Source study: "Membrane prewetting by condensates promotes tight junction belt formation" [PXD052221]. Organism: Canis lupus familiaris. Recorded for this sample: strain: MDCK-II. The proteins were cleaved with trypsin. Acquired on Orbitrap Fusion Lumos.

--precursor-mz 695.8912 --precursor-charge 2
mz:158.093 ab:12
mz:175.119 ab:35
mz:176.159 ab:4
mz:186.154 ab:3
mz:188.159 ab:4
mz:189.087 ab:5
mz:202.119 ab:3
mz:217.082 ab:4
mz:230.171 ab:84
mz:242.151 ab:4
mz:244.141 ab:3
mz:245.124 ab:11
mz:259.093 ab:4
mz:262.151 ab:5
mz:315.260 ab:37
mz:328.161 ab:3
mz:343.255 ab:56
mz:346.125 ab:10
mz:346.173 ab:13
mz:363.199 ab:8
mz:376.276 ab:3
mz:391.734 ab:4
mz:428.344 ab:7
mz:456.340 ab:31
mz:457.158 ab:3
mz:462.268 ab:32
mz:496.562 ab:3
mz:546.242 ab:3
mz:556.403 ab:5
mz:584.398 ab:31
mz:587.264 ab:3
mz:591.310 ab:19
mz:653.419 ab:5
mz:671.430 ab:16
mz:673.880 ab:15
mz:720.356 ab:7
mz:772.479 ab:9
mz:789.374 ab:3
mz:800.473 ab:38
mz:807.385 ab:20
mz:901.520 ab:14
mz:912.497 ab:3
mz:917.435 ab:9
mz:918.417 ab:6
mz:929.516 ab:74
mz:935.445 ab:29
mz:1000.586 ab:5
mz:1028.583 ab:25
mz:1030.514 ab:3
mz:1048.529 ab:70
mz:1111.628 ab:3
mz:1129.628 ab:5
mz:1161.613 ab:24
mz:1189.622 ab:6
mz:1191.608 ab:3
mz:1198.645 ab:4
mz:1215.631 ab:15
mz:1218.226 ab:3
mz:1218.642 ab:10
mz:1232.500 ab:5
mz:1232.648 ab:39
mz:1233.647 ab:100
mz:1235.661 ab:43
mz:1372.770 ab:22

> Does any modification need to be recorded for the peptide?
Yes. On the peptide: a TMT 6/10/11-plex tag on the N-terminus.

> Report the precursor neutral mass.
The value is 1389.768 Da, the product of (m/z − 1.00728) and 2.

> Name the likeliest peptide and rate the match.
(tmt)-LLQSEEVTSR
Posterior probability: 99%
Other possibilities: none

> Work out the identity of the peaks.
y1 at 175.119, y2 at 262.151, y3 at 363.199, y4 at 462.268, y5 at 591.310, y6 at 720.356, y7 at 807.385, y8 at 935.445, y9 at 1048.529, b1 at 343.255, b2 at 456.340, b3 at 584.398, b4 at 671.430, b5 at 800.473, b6 at 929.516, b7 at 1028.583, b8 at 1129.628, y1-NH3 at 158.093, y2-H2O at 244.141, y2-NH3 at 245.124, y3-NH3 at 346.173, y7-H2O at 789.374, y8-H2O at 917.435, y8-NH3 at 918.417, y9-H2O at 1030.514, b4-H2O at 653.419, b6-NH3 at 912.497, b8-H2O at 1111.628, b9-H2O at 1198.645, a1 at 315.260, a2 at 428.344, a3 at 556.403, a5 at 772.479, a6 at 901.520, a7 at 1000.586, internal TS at 189.087, internal SE at 217.082, internal LQ at 242.151, internal EE at 259.093, internal SEE at 346.125, tag ion at 230.171

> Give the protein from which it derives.
Cytoskeleton associated protein 4 (A0A8C0M8J0), residues 355 to 364 (other genes whose proteins hold it: 3).

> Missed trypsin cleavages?
No.

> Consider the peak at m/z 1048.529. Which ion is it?
Ion y9 is the peak at m/z 1048.529: the last 9 residues (LQSEEVTSR), charge 1+.

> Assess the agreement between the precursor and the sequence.
Using the theoretical m/z of 695.8906, one obtains an error of +0.9 ppm.